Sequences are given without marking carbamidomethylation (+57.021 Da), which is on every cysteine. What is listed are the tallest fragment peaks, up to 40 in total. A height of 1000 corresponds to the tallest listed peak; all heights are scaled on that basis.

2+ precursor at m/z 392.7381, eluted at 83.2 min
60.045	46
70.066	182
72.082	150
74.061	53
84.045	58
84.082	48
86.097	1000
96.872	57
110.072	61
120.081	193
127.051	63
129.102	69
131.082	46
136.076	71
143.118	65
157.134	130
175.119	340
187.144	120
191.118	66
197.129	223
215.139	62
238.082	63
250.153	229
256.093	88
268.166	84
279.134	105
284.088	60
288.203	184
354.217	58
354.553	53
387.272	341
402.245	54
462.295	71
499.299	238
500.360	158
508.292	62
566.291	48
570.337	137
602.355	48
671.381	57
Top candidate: LTAPGIGR
Conf.: near certain, 99%
PTMs: none
Calculated mass: 783.4603 Da
Mass error: +1.7 ppm
Backbone bonds with an ion: 5 of 7
Neutral mass: 783.462 Da
Identified fragments:
60.045	46 <?>
70.066	182 <immonium P>
72.082	150 <?>
74.061	53 <immonium T>
84.045	58 <?>
84.082	48 <?>
86.097	1000 <immonium L/I>
96.872	57 <?>
110.072	61 <?>
120.081	193 <?>
127.051	63 <?>
129.102	69 <?>
131.082	46 <?>
136.076	71 <?>
143.118	65 <?>
157.134	130 <?>
175.119	340 <y1>
187.144	120 <a2>
191.118	66 <?>
197.129	223 <b2-18>
215.139	62 <b2>
238.082	63 <?>
250.153	229 <y5^2>
256.093	88 <?>
268.166	84 <b3-18>
279.134	105 <?>
284.088	60 <?>
288.203	184 <?>
354.217	58 <?>
354.553	53 <?>
387.272	341 <?>
402.245	54 <y4>
462.295	71 <?>
499.299	238 <y5>
500.360	158 <?>
508.292	62 <?>
566.291	48 <?>
570.337	137 <y6>
602.355	48 <?>
671.381	57 <y7>

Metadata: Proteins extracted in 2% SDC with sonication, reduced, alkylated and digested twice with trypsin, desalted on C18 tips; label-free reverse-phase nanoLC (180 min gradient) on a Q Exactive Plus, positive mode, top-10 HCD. Proteins were cut into peptides with trypsin. Fragmentation: HCD.